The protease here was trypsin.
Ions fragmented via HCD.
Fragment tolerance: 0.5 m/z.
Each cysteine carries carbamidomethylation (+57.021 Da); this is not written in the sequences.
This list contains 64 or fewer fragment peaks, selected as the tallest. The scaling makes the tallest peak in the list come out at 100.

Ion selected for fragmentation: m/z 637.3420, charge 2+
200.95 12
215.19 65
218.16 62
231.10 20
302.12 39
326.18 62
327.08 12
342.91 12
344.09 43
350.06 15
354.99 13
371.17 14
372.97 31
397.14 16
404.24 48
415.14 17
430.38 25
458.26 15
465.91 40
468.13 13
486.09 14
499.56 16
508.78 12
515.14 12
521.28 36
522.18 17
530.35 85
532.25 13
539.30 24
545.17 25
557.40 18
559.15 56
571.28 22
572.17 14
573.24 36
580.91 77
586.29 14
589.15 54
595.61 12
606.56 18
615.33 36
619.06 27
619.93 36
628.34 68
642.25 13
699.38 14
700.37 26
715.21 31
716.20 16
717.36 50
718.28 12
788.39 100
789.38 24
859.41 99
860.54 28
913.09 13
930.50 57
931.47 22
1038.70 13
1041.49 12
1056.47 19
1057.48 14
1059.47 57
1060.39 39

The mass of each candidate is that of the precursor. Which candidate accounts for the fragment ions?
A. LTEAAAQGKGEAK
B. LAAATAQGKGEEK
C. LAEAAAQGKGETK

A
b and y ions with a match: 19 for A, 4 for B and 3 for C.

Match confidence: 99%
Marked peaks: 218.16: y2, 404.24: y4, 532.25: y5, 589.15: y6, 717.36: y7, 788.39: y8, 859.41: y9, 430.38: y9²⁺, 930.50: y10, 465.91: y10²⁺, 1059.47: y11, 530.35: y11²⁺, 580.91: y12²⁺, 215.19: b2, 344.09: b3, 415.14: b4, 486.09: b5, 557.40: b6, 1056.47: b11, 571.28: y6-H2O, 699.38: y7-H2O, 700.37: y7-NH3, 1041.49: y11-H2O, 326.18: b3-H2O, 397.14: b4-H2O, 468.13: b5-H2O, 539.30: b6-H2O, 458.26: a5, 628.34: parent-H2O²⁺, 718.28: y7 isotope, 789.38: y8 isotope, 860.54: y9 isotope, 931.47: y10 isotope, 1057.48: b11 isotope, 1060.39: y11 isotope